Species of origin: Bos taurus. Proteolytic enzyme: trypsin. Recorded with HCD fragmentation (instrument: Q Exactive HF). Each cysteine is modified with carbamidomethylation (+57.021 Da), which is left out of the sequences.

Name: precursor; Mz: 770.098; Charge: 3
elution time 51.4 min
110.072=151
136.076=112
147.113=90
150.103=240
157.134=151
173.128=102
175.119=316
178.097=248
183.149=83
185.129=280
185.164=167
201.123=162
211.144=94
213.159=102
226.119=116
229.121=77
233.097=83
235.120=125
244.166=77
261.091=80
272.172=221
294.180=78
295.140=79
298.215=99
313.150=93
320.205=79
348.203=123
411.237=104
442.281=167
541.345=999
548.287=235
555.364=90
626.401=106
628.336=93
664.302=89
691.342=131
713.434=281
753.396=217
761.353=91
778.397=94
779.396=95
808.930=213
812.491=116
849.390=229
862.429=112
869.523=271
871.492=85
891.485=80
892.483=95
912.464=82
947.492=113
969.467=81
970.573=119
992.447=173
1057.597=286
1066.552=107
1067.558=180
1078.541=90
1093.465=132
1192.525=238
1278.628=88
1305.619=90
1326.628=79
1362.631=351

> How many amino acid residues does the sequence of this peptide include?
The peptide is 24 residues long.

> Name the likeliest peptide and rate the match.
ALLPSQPATATTVSTGVSALGLPR (prob. 0.99)

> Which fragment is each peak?
- 157.134: a2
- 175.119: y1
- 185.129: b2
- 272.172: y2
- 295.140: int. PSQ-H2O
- 298.215: b3
- 313.150: int. PSQ
- 442.281: y4
- 555.364: y5
- 626.401: y6
- 713.434: y7
- 812.491: y8
- 869.523: y9
- 970.573: y10
- 1057.597: y11

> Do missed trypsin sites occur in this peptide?
No site was missed.

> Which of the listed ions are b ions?
b2 and b3.

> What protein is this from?
Palladin, cytoskeletal associated protein (PALLD, A0A3Q1MYK9), residues 806 to 829.